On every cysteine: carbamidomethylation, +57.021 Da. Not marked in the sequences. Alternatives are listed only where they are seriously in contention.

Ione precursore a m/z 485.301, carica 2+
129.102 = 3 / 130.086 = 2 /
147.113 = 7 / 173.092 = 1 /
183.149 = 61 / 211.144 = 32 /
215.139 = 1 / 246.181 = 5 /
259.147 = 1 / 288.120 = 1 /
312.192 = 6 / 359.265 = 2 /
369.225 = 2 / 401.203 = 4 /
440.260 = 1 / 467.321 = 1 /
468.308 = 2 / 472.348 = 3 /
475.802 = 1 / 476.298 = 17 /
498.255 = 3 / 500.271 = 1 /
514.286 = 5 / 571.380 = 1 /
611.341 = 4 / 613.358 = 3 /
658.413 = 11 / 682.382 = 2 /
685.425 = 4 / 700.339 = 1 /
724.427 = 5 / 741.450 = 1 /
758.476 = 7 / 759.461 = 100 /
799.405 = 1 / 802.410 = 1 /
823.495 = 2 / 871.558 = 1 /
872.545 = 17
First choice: PITGQ(deam)IIVK, probability 99%
Modifications: deamidation on Q5
Molecular formula: C45H80N10O13
Theoretical neutral mass: 968.5906 Da
Matched intensity: 88%
Protein match: Protocadherin alpha-4 (PCDHA4, Q9UN74)
Protein positions: 297-305
Organism: Homo sapiens
Precursor neutral mass: 968.587 Da
Residues the ladder does not order: G4-Q5
Ions assigned:
759.461	y7
183.149	a2
211.144	b2
476.298	p-H2O++
872.545	y8
658.413	y6
147.113	y1
312.192	b3
724.427	b7
246.181	y2
611.341	b6
401.203	ITGQ(deam) internal
472.348	y4
129.102	y1-H2O
498.255	b5
359.265	y3
130.086	y1-NH3
823.495	b8
741.450	y7-H2O
288.120	TGQ(deam) internal
215.139	IT internal

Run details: The analysed material came from Homo sapiens. Fragmentation method: HCD.